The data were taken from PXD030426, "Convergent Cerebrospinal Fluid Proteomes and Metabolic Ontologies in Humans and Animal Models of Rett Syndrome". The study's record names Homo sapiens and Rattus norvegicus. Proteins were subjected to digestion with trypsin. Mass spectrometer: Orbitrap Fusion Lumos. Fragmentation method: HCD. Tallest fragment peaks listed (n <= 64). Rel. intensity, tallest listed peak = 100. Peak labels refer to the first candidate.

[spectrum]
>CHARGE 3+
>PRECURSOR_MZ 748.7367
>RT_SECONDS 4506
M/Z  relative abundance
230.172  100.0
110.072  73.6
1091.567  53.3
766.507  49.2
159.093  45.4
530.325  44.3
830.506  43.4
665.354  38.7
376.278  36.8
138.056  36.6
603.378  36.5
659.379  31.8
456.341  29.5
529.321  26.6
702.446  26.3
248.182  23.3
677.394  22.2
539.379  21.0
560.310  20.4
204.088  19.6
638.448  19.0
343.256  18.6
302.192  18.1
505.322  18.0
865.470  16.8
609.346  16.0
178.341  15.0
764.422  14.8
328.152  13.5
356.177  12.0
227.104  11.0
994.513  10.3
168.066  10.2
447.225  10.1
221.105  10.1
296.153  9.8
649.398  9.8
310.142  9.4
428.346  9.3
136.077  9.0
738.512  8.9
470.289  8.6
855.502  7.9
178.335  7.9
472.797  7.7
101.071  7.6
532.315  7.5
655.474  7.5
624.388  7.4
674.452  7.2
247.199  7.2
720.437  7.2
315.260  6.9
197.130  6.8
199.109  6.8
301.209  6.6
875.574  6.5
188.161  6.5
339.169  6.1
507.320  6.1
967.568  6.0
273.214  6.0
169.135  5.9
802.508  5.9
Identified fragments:
376.278	y(1)
505.322	y(2)
665.354	y(3)
764.422	y(4)
865.470	y(5)
994.513	y(6)
1091.567	y(7)
343.256	b(1)
456.341	b(2)
603.378	b(3)
702.446	b(4)
830.506	b(5)
967.568	b(6)
539.379	b(3)-CH4SO
638.448	b(4)-CH4SO
766.507	b(5)-CH4SO
315.260	a(1)
428.346	a(2)
674.452	a(4)
802.508	a(5)
199.109	int. PE-CO
227.104	int. PE
310.142	int. PET-H2O
328.152	int. PET
101.071	immonium Q
110.072	immonium H
159.093	immonium W
230.172	tag ion
Possible identities:
- (tmt)-LIM(ox)VQHWPETVC(cam)EK(tmt) (confidence 99%)
Calculated monoisotopic mass: 2243.1848 Da
Precursor mass error: +1.5 ppm
Explained intensity: 61%
Protein: Ribonuclease T2 (RNASET2, O00584)
Position in protein: 37-50
Taxon: Homo sapiens
Precursor neutral mass: 2243.188 Da
Order not shown by the fragments: none